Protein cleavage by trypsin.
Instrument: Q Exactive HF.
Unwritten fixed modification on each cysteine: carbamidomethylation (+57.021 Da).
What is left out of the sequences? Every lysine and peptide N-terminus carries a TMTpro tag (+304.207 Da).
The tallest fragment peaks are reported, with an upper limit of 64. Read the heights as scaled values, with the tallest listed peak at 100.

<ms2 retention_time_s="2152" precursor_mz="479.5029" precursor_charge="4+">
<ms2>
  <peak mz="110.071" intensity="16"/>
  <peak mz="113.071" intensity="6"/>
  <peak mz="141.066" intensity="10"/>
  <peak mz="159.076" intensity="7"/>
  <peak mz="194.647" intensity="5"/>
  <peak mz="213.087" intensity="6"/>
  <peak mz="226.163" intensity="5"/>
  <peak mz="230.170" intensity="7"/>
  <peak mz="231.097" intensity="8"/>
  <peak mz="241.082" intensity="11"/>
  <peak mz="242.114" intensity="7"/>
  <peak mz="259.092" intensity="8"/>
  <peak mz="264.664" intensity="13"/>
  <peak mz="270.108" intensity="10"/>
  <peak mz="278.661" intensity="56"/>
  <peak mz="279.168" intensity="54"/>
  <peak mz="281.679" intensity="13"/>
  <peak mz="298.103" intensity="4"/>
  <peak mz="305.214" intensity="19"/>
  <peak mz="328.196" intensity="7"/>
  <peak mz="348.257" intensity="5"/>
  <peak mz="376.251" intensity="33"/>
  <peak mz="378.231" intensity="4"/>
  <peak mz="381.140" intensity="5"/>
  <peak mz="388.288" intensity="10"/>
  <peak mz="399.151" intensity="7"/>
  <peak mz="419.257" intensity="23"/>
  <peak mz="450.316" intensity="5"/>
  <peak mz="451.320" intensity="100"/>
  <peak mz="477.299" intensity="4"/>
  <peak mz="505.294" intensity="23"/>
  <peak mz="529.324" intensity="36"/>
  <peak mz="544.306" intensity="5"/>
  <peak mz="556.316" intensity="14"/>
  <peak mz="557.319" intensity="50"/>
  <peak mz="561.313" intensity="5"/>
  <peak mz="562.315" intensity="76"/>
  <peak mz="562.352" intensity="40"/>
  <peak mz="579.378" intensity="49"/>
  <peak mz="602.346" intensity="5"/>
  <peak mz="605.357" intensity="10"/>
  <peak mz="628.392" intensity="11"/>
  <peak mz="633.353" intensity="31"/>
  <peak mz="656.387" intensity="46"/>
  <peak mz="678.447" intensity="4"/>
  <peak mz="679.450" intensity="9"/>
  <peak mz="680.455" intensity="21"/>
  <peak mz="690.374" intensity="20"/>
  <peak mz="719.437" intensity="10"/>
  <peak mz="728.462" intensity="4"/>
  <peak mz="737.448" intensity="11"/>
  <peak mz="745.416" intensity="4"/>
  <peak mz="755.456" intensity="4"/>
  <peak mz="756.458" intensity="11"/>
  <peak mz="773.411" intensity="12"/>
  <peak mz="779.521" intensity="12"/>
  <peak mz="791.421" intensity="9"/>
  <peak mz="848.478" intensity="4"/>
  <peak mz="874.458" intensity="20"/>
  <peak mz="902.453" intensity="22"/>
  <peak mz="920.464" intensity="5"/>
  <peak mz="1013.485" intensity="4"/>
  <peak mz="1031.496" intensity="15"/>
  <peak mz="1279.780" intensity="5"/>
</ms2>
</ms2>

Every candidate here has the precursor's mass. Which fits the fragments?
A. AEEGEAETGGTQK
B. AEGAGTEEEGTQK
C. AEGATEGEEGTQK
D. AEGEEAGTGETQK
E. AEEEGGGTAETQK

B; AEGAGTEEEGTQK. The b and y ion matches total 6 for A, 11 for B, 9 for C, 6 for D and 5 for E.

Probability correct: 0.99
Fragment assignments:
451.320  y1
562.315  b3
579.378  y2
562.352  y2-NH3
376.251  b1
633.353  b4
505.294  b2
902.453  b7-H2O
690.374  b5
305.214  cleaved tag
1031.496  b8-H2O
281.679  y2-NH3++
773.411  b6-H2O
241.082  int(EE-H2O)
737.448  y4
141.066  int(GT-H2O)
719.437  y4-H2O
605.357  a4
791.421  b6
231.097  int(TE)
259.092  int(EE)
159.076  int(GT)
213.087  int(TE-H2O)
226.163  y1++
920.464  b7
544.306  b3-H2O
348.257  a1
477.299  a2
848.478  y5-H2O